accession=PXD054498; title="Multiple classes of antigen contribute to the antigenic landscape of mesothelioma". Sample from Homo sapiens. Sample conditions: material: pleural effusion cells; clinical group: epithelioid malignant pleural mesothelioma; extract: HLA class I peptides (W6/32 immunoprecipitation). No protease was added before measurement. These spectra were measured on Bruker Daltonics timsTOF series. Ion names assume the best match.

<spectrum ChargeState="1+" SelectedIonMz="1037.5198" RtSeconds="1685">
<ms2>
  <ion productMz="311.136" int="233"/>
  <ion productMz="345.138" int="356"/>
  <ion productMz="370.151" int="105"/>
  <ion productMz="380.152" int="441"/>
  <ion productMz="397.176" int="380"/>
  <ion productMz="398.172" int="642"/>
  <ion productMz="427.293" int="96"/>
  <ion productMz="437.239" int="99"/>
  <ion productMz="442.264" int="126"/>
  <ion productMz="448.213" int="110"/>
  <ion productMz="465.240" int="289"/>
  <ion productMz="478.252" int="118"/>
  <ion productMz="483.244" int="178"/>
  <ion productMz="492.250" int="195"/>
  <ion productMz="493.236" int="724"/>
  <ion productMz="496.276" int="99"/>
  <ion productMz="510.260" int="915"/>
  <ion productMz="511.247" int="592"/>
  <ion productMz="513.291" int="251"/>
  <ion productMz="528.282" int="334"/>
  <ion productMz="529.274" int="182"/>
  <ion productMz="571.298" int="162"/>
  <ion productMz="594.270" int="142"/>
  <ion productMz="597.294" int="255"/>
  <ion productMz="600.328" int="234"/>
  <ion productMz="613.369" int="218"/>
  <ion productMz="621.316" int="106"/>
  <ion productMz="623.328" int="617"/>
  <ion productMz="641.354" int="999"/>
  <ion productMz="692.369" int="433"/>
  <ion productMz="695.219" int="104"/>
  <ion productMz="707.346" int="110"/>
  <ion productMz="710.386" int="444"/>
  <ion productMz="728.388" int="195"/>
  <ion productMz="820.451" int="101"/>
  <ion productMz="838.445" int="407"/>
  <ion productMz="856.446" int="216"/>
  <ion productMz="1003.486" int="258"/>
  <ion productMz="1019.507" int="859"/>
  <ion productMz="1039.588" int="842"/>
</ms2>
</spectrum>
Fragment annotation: 397.176 -> y3 +SQY | 510.260 -> y4 +L | 623.328 -> y5 +I | 710.386 -> y6 +S | 528.282 -> b5 | 641.354 -> b6 +L | 728.388 -> b7 +S | 856.446 -> b8 +Q | 492.250 -> y4-H2O | 493.236 -> y4-NH3 | 692.369 -> y6-H2O | 398.172 -> b4-NH3 | 511.247 -> b5-NH3 | 838.445 -> b8-H2O | 613.369 -> a6 | 1019.507 -> p-H2O | 442.264 -> internal ILSQ
Suggested sequence: QQASILSQY, probability 0.60; AQNITISQY, probability 0.40
The fragments do not clearly separate these candidates.
Precursor neutral mass: 1036.513 Da